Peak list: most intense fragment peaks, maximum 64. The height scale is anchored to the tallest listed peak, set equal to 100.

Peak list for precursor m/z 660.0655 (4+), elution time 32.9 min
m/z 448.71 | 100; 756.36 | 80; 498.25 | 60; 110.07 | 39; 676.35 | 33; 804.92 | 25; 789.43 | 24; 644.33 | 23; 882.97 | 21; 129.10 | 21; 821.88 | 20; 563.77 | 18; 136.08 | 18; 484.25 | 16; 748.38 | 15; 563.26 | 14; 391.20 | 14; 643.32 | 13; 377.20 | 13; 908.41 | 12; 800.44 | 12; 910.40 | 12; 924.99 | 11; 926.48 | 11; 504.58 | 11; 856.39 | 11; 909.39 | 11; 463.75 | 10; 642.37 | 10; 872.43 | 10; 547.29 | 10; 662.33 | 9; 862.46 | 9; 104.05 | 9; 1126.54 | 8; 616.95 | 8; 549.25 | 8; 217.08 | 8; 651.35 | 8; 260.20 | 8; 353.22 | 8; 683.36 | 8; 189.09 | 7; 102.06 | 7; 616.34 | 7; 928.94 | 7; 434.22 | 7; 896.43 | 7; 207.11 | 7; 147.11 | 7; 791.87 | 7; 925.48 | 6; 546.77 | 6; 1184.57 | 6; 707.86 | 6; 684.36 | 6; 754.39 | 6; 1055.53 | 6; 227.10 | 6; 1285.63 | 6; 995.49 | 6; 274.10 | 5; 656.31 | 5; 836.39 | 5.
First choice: WRGMIHDVMPETEEHLLEQMR, probability 0.99
Mods: none | Calculated mass: 2636.2298 Da | Share of listed intensity explained: 62% | Protein match: Tyrosine--tRNA ligase (tyrS, F0RE61) | Species: Cellulophaga lytica | Measured neutral mass: 2636.233 Da
Explained peaks: 102.06 E immonium | 104.05 M immonium | 110.07 H immonium | 227.10 internal PE | 391.20 b6²⁺ | 434.22 y3 | 448.71 b7²⁺ | 463.75 y7²⁺ | 498.25 b8²⁺ | 504.58 y12³⁺ | 563.26 y4 | 563.77 b9²⁺ | 616.34 a5 | 616.95 b15³⁺ | 643.32 y10²⁺ | 644.33 b5 | 676.35 y5 | 756.36 y12²⁺ | 789.43 y6 | 791.87 b13²⁺ | 821.88 y13²⁺ | 856.39 b14²⁺ | 896.43 b7 | 926.48 y7 | 928.94 y15²⁺ | 995.49 b8 | 1055.53 y8 | 1126.54 b9 | 1184.57 y9 | 1285.63 y10

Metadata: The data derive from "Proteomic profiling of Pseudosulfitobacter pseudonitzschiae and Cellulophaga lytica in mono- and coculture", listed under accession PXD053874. Species listed for the study: Cellulophaga lytica and Pseudosulfitobacter pseudonitzschiae. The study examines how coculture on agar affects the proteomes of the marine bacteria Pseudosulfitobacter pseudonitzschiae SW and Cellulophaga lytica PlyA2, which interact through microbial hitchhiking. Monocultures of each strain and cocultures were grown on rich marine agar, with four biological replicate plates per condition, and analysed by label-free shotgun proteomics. Experimental condition: material: cells from agar colonies; medium: RMAR agar (1.2% agar). Proteins were proteolysed with trypsin. Mass spectrometer: Orbitrap Exploris 480. Fragmentation method: HCD.